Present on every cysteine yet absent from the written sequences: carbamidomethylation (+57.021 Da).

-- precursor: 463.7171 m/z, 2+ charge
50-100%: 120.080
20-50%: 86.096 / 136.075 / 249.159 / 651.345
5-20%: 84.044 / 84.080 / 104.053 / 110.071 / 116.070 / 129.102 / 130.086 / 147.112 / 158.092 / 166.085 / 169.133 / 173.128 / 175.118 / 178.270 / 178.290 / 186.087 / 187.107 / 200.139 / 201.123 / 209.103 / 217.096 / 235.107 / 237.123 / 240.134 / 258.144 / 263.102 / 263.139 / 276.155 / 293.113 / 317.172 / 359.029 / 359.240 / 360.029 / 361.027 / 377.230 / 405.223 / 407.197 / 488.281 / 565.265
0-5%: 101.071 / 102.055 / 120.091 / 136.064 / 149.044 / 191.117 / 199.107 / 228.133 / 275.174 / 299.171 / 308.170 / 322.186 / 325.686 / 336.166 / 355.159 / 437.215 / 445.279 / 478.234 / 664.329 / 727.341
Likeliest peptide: FDVSAMEK
Assignment confidence: secure
Theoretical neutral mass: 925.4215 Da
Error: -2.0 ppm
Bonds covered: 6 of 7
Source protein: Transforming growth factor beta-2 proprotein (TGFB2, P61812)
Position in protein: 132-139
Residues whose order the peaks leave open: F1-D2
Annotated peaks: y1 at 147.112, y2 at 276.155, y3 at 407.197, y4 at 478.234, y5 at 565.265, y6 at 664.329, b2 at 263.102, y1-H2O at 129.102, y1-NH3 at 130.086, y2-H2O at 258.144, a2 at 235.107, imm E-H2O at 84.044, imm K-NH3 at 84.080, imm E at 102.055, imm M at 104.053, imm F at 120.080

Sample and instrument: Sample origin: Homo sapiens. Sample details: material: conditioned medium; strain: leader subpopulation. Proteins were digested with trypsin. Mass spectrometer Thermo Orbitrap Fusion Lumos Tribrid, fragmentation HCD.